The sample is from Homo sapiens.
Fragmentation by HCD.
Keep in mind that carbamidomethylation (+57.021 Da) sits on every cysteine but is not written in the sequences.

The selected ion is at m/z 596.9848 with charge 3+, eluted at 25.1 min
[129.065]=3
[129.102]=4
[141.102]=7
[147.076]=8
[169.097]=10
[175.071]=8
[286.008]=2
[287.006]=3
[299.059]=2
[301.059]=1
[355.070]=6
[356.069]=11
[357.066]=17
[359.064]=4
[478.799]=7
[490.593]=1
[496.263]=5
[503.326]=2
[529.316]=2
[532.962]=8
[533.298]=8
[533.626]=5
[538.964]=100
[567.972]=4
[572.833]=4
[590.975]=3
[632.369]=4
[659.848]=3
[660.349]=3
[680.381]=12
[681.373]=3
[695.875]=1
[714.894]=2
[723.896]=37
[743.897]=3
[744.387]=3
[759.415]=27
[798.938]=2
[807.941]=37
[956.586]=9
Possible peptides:
1. SSPASSQSTPVKETVRK (99%)
Mods: none
Chemical formula: C74H129N23O28
Calculated monoisotopic mass: 1787.9377 Da
Protein match: MORC family CW-type zinc finger protein 1 (MORC1, Q86VD1)
Measured neutral mass: 1787.933 Da
Assignments: 538.96 y15³⁺ | 723.90 y13²⁺ | 807.94 y15²⁺ | 759.42 y14²⁺ | 680.38 y12²⁺ | 169.10 internal PA | 956.59 y8 | 175.07 b2 | 147.08 a2 | 478.80 y8²⁺ | 141.10 internal PA-CO | 129.10 y1-H2O | 572.83 y10²⁺ | 632.37 y5 | 567.97 y16³⁺ | 590.98 precursor-H2O³⁺ | 798.94 y15-H2O²⁺ | 503.33 y4 | 529.32 y9²⁺ | 714.89 y13-H2O²⁺